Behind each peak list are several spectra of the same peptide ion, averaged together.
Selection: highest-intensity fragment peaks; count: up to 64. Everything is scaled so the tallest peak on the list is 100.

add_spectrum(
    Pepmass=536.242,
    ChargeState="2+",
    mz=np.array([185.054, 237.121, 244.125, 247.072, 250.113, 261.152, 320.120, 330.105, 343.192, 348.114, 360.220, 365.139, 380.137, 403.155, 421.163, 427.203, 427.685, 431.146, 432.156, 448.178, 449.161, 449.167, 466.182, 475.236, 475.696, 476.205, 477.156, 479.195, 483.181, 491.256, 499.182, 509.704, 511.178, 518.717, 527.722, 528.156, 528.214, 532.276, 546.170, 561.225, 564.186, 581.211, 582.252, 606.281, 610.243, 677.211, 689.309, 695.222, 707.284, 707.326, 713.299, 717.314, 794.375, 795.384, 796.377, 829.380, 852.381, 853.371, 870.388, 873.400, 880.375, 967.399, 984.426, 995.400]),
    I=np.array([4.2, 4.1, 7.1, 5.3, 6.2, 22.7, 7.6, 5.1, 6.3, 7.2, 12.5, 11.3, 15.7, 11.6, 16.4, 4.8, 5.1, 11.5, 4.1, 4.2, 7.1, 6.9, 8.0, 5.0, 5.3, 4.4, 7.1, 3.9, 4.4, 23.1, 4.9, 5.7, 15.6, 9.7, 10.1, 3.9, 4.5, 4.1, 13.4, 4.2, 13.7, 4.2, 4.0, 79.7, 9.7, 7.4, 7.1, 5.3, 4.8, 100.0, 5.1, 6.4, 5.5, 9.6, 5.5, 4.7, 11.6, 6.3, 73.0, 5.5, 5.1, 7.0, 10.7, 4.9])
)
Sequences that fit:
  SNYTDMVNK (prob. 0.99)
Modifications: none; Formula: C44H70N12O17S; Explained intensity: 65%; Bond coverage: 7 of 8; Order taken from the database: N8-K9
Peak labels:
ion	m/z
y2	261.152
y3	360.220
y4	491.256
y5	606.281
y6	707.326
y7	870.388
y8	984.426
b3	365.139
b4	466.182
b5	581.211
y2-NH3	244.125
y3-NH3	343.192
y7-H2O	852.381
y8-NH3	967.399
b2-NH3	185.054
b3-NH3	348.114
b4-H2O	448.178
b4-NH3	449.161
b5-NH3	564.186
b6-NH3	695.222
parent-NH3++	527.722
internal DM	247.072
internal YTD	380.137
internal YTDM	511.178
y7-H2O isotope	853.371

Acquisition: The analysed material came from Zea mays. Fragment ions were generated by CID.